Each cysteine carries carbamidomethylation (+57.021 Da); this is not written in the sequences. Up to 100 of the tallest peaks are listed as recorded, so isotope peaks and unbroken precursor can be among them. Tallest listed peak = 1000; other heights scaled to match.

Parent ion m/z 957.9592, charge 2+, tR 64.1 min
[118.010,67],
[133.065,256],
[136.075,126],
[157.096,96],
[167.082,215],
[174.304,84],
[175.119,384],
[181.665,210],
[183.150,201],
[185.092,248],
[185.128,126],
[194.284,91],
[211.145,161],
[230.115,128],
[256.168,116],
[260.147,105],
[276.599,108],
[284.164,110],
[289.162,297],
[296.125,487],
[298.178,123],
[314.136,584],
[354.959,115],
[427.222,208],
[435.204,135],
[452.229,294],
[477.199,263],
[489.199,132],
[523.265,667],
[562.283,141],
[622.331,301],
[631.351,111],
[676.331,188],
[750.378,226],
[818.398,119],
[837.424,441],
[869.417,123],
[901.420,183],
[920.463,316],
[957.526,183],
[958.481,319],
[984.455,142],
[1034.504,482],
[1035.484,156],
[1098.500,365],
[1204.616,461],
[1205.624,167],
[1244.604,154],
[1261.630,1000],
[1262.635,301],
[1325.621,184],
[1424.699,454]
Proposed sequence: IPSEYGGLNM[Oxidation]SQVAYNR
Posterior probability: 0.99
PTMs: oxidation on M10; Chemical formula: C82H127N23O28S; Monoisotopic mass: 1913.8942 Da; Precursor mass error: +5.1 ppm; Matched intensity: 72%; Cleavages seen: 14 of 16; Protein match: Probable acyl-CoA dehydrogenase FadE10 (fadE10, P9WQF7); Species: Mycobacterium tuberculosis; Neutral mass: 1913.904 Da
Peak annotations:
136.075,imm(Y)
175.119,y1
183.150,a2
211.145,b2
289.162,y2
296.125,int PSE-H2O
298.178,b3
314.136,int PSE
427.222,b4
435.204,y3-NH3
452.229,y3
477.199,int PSEY
523.265,y4
622.331,y5
750.378,y6
837.424,y7
869.417,y16-CH4SO(2+)
901.420,y16(2+)
920.463,y8-CH4SO
984.455,y8
1034.504,y9-CH4SO
1098.500,y9
1204.616,y11-CH4SO
1205.624,y11-CH4SO+i
1261.630,y12-CH4SO
1262.635,y12-CH4SO+i
1325.621,y12
1424.699,y13-CH4SO

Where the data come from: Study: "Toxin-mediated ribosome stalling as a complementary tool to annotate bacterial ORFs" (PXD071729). Taxonomy: Mycobacterium tuberculosis H37Rv. Digestion: trypsin. Measured on Orbitrap Eclipse.